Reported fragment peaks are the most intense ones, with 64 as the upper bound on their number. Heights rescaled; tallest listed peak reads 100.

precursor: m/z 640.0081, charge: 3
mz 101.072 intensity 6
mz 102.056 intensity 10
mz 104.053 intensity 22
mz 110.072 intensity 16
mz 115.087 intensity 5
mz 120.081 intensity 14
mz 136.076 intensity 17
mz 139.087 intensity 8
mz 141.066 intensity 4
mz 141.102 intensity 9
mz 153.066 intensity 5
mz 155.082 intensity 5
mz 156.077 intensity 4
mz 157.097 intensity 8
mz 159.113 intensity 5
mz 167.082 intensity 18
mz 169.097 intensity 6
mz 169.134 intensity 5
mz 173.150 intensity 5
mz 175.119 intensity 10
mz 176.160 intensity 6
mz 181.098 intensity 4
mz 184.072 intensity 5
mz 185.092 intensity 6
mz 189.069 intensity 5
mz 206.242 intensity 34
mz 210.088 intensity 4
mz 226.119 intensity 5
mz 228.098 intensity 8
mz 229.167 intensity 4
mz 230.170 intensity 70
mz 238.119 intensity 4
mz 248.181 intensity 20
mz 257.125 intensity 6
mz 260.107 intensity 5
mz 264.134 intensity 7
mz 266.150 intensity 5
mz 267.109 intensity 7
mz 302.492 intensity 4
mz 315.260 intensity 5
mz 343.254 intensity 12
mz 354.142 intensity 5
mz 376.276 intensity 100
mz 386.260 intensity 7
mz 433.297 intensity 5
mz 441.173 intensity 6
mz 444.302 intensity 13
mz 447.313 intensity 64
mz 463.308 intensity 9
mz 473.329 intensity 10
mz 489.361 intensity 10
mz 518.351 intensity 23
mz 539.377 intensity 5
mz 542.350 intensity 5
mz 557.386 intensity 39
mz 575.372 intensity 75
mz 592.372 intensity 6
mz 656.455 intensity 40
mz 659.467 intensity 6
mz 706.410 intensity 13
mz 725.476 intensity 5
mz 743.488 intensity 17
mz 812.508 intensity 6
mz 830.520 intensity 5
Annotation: 376.276 is y1 +K[TMT6plex], 447.313 is y2 +A, 518.351 is y3 +A, 575.372 is y4 +G, 706.410 is y5 +M, 343.254 is b1 +[TMT6plex]-I, 444.302 is b2 +T, 557.386 is b3 +L, 656.455 is b4 +V, 743.488 is b5 +S, 830.520 is b6 +S, 539.377 is b3-18, 725.476 is b5-18, 812.508 is b6-18, 315.260 is a1, 189.069 is internal-MG, 260.107 is internal-MGA, 104.053 is Imm-M, 230.170 is whole tag
Sequence: [TMT6plex]-ITLVSSGS[Phospho]GTMGAAK[TMT6plex]
Confidence: leaning
Could also be: [TMT6plex]-ITLVSSGSGT[Phospho]MGAAK[TMT6plex] - doubtful; [TMT6plex]-ITLVSS[Phospho]GSGTMGAAK[TMT6plex] - doubtful
Taxon: Homo sapiens | Measured neutral mass: 1917.002 Da

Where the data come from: Biological source: Homo sapiens. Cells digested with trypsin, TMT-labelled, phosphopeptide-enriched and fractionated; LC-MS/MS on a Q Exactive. The instrument used was Q Exactive.